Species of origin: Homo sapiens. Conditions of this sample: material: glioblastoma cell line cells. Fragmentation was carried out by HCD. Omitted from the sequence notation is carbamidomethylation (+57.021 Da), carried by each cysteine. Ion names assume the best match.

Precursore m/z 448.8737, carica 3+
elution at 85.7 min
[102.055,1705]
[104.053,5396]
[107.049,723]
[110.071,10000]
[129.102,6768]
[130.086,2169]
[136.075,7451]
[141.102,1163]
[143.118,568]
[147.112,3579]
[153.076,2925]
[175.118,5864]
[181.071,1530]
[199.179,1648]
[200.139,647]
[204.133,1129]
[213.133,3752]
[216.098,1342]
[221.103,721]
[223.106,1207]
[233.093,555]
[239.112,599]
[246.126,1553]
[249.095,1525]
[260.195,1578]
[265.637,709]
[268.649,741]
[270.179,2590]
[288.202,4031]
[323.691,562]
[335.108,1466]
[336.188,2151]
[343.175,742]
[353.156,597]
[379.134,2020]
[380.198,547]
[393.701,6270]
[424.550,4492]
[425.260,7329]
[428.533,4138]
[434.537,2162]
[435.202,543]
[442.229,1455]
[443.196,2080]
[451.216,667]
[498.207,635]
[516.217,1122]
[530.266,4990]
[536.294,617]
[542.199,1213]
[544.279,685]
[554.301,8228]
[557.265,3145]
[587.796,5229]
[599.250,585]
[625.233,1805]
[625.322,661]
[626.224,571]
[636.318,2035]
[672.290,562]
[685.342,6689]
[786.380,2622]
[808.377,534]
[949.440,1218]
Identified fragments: 102.055 [imm. E], 104.053 [imm. M], 110.071 [imm. H], 136.075 [imm. Y], 153.076 [a1], 175.118 [y1], 181.071 [b1], 213.133 [y3(2+)], 216.098 [int TN], 233.093 [int TM], 268.649 [y4-H2O(2+)], 288.202 [y2], 343.175 [y5(2+)], 379.134 [b3-NH3], 393.701 [y6(2+)], 425.260 [y3], 443.196 [prec-NH3(3+)], 536.294 [y4-H2O], 542.199 [b4-NH3], 554.301 [y4], 685.342 [y5]
Top candidate: [Carbamyl]-HTNYTMEHIR
Confidence: 99%
Modified residues: carbamylation on the N-terminus
Elemental formula: C56H85N19O18S
Calculated monoisotopic mass: 1343.6041 Da
Mass error: -3.6 ppm
Explained intensity: 52%
Backbone bonds with an ion: 7 of 9